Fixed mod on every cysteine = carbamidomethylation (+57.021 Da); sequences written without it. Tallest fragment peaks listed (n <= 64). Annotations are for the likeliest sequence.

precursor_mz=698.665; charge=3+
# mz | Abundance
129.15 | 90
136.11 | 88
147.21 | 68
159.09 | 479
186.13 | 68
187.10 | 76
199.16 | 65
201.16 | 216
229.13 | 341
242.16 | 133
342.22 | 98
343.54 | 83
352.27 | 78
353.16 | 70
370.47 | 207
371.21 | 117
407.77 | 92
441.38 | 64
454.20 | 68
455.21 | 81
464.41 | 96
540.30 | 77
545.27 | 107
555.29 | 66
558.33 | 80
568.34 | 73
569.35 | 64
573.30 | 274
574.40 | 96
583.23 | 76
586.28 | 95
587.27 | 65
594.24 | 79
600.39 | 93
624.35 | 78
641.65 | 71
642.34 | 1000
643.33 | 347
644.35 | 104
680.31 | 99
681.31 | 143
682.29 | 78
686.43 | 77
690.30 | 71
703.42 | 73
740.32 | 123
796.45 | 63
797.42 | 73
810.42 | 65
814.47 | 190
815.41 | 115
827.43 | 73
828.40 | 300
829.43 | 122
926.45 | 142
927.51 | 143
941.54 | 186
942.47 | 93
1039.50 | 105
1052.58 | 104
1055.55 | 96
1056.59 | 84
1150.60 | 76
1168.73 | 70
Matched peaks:
y_1-H2O: 129.15
y_1: 147.21
Imm-W: 159.09
a_2: 201.16
b_2: 229.13
b_3: 342.22
b_7(2+): 407.77
b_8(2+): 464.41
b_5-H2O: 540.30
y_5-H3PO4: 545.27
b_5: 558.33
y_6-H3PO4: 642.34
b_6: 686.43
y_6: 740.32
b_7-H2O: 796.45
b_7-NH3: 797.42
b_7: 814.47
b_7 M+1: 815.41
y_7-H3PO4: 828.40
y_7-H3PO4 M+1: 829.43
y_7: 926.45
b_8: 927.51
y_8-H3PO4: 941.54
y_8-H3PO4 M+1: 942.47
y_8: 1039.50
b_9: 1055.55
b_10: 1168.73
Top hit: VELSEQQLQLWPS[Phospho]DVDK (confident, 99%)
Molecular formula: C89H141N22O34P; Intensity explained: 56%; Bonds covered: 10 of 16; Protein match: 2',3'-cyclic-nucleotide 3'-phosphodiesterase (CNP, P09543); Protein positions: 300-316; Species: Homo sapiens; Precursor neutral mass: 2092.973 Da

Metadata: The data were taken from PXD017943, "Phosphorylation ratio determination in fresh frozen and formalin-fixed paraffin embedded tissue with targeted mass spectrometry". Sample from Homo sapiens. Conditions of this sample: material: fresh frozen brain tissue; clinical group: normal brain. The instrument in this experiment was Orbitrap Fusion Lumos. The fragment scans are low resolution (about ±0.5 m/z).